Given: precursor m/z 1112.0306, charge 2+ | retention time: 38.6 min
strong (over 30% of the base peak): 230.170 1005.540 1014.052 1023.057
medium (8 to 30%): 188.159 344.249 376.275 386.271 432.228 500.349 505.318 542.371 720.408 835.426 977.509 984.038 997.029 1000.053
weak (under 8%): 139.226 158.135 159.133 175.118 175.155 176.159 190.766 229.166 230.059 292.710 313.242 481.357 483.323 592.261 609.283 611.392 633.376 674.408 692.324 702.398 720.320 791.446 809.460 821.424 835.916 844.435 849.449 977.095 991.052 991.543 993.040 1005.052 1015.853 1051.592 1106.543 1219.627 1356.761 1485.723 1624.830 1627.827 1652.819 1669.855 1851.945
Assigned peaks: [(230.170, "intact tag"), (376.275, "y1"), (386.271, "b1"), (505.318, "y2"), (542.371, "b2"), (611.392, "b3-H3PO4"), (633.376, "y3"), (702.398, "y4-H2O"), (720.408, "y4"), (849.449, "y5"), (977.509, "y6"), (1106.543, "y7"), (1219.627, "y8")]
Leading candidate: [TMT6plex]-RRS[Phospho]QS[Phospho]IEQESQEK[TMT6plex] 99%
Chemical formula: C79[13C]8H151N25[15N]2O36P2
Error: -1.5 ppm
Cleavages seen: 10 of 12
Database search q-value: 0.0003
Species: Homo sapiens
Measured neutral mass: 2222.047 Da
Stretches of unproven order: S3-S5

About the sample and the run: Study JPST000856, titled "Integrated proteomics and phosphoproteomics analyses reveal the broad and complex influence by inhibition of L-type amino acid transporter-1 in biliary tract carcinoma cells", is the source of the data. The analysed material came from Homo sapiens. The sample: strain: KKU-213; material: biliary tract cancer cells; extract: IMAC phosphopeptide enrichment. Digestion was done with trypsin. The mass spectrometer was Q Exactive.